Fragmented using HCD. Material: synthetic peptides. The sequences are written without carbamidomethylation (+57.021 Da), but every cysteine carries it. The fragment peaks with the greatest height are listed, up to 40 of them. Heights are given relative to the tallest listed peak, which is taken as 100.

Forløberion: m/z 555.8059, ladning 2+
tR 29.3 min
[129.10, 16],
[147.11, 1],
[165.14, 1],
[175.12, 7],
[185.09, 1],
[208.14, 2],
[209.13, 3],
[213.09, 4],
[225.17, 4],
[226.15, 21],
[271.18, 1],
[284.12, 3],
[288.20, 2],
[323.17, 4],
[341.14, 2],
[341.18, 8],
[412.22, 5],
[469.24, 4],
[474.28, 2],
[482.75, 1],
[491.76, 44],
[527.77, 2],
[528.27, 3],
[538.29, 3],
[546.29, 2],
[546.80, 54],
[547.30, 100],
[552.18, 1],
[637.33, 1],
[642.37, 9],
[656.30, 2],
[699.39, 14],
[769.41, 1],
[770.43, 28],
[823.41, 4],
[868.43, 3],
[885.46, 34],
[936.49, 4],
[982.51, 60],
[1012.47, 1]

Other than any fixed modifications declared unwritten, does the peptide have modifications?
None to report.

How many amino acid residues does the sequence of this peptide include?
It contains 10 residues.

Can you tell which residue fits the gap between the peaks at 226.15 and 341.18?
Subtraction gives 115.03, which matches the residue mass of aspartate (D) (115.03).

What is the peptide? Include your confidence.
KPDAGPAWLR
Estimated probability: 99%

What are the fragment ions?
y1 +R 175.12 | y2 +L 288.20 | y3 +W 474.28 | y5 +PA 642.37 | y6 +G 699.39 | y7 +A 770.43 | y8 +D 885.46 | y9 +P 982.51 | y9++ 491.76 | b2 +KP 226.15 | b3 +D 341.18 | b4 +A 412.22 | b5 +G 469.24 | b7 +PA 637.33 | b8 +W 823.41 | b9 +L 936.49 | y2-NH3 271.18 | y8-NH3 868.43 | y9-H2O++ 482.75 | b2-H2O 208.14 | b2-NH3 209.13 | b3-H2O 323.17 | precursor-H2O++ 546.80 | precursor-NH3++ 547.30 | int. PD-CO 185.09 | int. PD 213.09 | int. PDA 284.12 | int. PDAG 341.14

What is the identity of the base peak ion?
Ion precursor-NH3++ is the peak at m/z 547.30: the whole peptide after loss of ammonia.

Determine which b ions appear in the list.
b2, b3, b4, b5, b7, b8 and b9.